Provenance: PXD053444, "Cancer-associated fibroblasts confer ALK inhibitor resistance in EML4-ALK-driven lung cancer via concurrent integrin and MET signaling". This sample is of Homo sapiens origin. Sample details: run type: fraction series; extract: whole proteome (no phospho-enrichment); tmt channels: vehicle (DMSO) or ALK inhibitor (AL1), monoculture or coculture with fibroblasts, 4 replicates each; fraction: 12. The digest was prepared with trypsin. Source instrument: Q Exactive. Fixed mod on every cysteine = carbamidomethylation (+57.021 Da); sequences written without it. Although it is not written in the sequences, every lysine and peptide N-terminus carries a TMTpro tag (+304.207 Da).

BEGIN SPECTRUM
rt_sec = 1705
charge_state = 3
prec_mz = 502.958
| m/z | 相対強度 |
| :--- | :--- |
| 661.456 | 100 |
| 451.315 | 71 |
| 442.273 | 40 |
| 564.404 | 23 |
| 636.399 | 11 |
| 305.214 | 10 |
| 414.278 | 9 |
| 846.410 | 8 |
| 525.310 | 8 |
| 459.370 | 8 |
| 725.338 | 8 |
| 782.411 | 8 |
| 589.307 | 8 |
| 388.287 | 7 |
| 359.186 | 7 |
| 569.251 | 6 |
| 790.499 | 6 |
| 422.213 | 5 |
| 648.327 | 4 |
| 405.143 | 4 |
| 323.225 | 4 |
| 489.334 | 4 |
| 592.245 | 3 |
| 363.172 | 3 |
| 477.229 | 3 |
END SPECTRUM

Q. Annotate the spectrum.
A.
451.315,y_1
564.404,y_2
661.456,y_3
790.499,y_4
442.273,b_1
589.307,b_2
359.186,b_3^2
846.410,b_4
525.310,b_2-CH4SO
782.411,b_4-CH4SO
414.278,a_1
405.143,internal M[+15.9949]QE
305.214,whole tag

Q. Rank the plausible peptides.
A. HM[+15.9949]QEPLK [0.99]

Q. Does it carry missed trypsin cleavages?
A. No, none.

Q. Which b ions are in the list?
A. b1, b2, b3 and b4.

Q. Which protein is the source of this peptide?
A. Microtubule-associated protein 1A (MAP1A, P78559), residues 684 to 690.